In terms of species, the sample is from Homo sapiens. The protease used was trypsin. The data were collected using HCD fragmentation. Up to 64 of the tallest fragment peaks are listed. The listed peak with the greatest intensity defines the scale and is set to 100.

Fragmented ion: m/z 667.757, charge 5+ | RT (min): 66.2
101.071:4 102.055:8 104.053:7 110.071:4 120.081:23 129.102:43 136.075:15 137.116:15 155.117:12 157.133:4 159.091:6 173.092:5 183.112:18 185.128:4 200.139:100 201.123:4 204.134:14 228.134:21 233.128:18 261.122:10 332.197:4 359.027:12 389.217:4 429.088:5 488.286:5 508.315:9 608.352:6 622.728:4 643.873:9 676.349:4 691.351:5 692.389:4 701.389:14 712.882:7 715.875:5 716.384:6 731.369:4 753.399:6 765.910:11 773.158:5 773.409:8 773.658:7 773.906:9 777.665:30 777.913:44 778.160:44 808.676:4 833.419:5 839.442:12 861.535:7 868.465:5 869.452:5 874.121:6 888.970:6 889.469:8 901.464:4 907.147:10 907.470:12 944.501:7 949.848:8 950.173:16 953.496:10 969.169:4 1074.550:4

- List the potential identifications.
  * NLPYKVTQDELKEVFEDAAEIRLVSKDGK (99%)

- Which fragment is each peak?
  immonium Q (101.071); immonium E (102.055); immonium F (120.081); y1-H2O (129.102); immonium Y (136.075); int VT-H2O (183.112); a2 (200.139); int VT (201.123); y2 (204.134); b2 (228.134); int PY-CO (233.128); int PY (261.122); int PYK (389.217); int PYKV (488.286); y9++ (508.315); y11++ (608.352); y12++ (643.873); y13-H2O++ (692.389); y13++ (701.389); y19+++ (716.384); y14++ (765.910); y15++ (839.442); y23+++ (874.121); y16++ (888.970); y16++ 13C (889.469); b23+++ (901.464); y24+++ (907.147); b8 (944.501); y25+++ (949.848); y17++ (953.496)

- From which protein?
  Nucleolin (NCL, P19338), residues 399 to 427.

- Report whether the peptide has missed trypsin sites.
  4, after K5, K12, R22 and K26.

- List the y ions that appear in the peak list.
  y2, y9, y11, y12, y13, y14, y15, y16, y17, y19, y23, y24 and y25.